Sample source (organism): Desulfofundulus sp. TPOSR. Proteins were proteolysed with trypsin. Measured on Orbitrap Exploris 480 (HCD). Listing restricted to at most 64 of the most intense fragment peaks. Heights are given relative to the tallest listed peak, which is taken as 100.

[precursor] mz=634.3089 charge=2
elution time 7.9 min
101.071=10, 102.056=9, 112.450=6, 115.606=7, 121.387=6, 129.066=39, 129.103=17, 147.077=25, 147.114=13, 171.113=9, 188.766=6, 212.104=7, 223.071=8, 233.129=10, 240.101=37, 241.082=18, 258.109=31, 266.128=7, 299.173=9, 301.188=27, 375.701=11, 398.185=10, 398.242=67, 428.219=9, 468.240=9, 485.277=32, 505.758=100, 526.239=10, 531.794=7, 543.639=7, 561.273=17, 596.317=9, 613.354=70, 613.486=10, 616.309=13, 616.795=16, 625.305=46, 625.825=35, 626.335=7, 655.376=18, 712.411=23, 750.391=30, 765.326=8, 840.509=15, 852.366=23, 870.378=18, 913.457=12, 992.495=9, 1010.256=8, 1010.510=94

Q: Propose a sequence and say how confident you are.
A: EQPYHQSPPGK
Certainty: 99%
Close rivals: none

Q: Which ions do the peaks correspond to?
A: y1+ (147.11); y3+ (301.19); y4+ (398.24); y5+ (485.28); y7+ (750.39); y7++ (375.70); y8+ (913.46); y9+ (1010.51); y9++ (505.76); b2+ (258.11); b7+ (870.38); y1-H2O+ (129.10); y9-H2O+ (992.50); y10-NH3++ (561.27); b2-H2O+ (240.10); b2-NH3+ (241.08); b7-H2O+ (852.37); a1+ (102.06); prec-H2O++ (625.31); internal HQ (266.13); internal PYH (398.19); internal QPYH (526.24); imm(Q) (101.07)